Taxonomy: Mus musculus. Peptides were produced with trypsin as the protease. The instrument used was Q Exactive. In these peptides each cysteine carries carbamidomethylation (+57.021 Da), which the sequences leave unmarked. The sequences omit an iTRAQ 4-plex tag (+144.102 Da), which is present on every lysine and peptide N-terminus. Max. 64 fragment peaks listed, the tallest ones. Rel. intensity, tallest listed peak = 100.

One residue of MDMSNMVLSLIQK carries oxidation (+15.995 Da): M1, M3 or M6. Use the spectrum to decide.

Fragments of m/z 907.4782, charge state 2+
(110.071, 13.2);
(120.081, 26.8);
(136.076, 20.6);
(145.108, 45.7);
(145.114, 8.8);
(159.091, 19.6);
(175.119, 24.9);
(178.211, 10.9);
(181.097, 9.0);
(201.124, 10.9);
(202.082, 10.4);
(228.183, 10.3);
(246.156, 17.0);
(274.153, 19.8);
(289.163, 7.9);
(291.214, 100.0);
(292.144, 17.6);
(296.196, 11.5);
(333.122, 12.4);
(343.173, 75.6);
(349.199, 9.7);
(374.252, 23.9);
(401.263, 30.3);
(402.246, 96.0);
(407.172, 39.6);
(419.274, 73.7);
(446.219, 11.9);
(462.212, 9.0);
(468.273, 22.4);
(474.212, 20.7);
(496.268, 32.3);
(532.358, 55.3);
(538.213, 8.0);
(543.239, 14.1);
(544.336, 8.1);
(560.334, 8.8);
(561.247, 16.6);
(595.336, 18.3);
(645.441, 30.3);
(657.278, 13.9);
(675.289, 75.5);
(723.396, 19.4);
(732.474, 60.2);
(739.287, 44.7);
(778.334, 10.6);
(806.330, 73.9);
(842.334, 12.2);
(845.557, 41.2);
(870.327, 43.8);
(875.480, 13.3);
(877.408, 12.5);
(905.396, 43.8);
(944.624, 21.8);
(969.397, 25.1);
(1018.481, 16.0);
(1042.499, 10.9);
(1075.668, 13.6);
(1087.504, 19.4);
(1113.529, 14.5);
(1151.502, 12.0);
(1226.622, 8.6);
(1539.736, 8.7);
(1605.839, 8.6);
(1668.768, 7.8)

Result: site M1, M[Oxidation]DMSNMVLSLIQK. Agreement with b(1)+ at 292.144 and b(2)+ at 407.172 is found for M1 but not for M3. Checked against b(1)+ at 292.144, b(2)+ at 407.172 and b(5)+ at 739.287: M1 fits, no fit for M6.

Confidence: secure, 99%
Peak assignments:
  291.21 y(1)+
  419.27 y(2)+
  532.36 y(3)+
  645.44 y(4)+
  732.47 y(5)+
  845.56 y(6)+
  944.62 y(7)+
  1075.67 y(8)+
  292.14 b(1)+
  407.17 b(2)+
  538.21 b(3)+
  739.29 b(5)+
  870.33 b(6)+
  969.40 b(7)+
  401.26 y(2)-H2O+
  402.25 y(2)-NH3+
  343.17 b(2)-CH4SO+
  474.21 b(3)-CH4SO+
  561.25 b(4)-CH4SO+
  675.29 b(5)-CH4SO+
  806.33 b(6)-CH4SO+
  905.40 b(7)-CH4SO+
  1018.48 b(8)-CH4SO+
  1151.50 b(9)-H2O+
  842.33 a(6)+
  875.48 precursor-CH4SO++
  201.12 internal LS
  202.08 internal SN
  333.12 internal MSN
  145.11 intact tag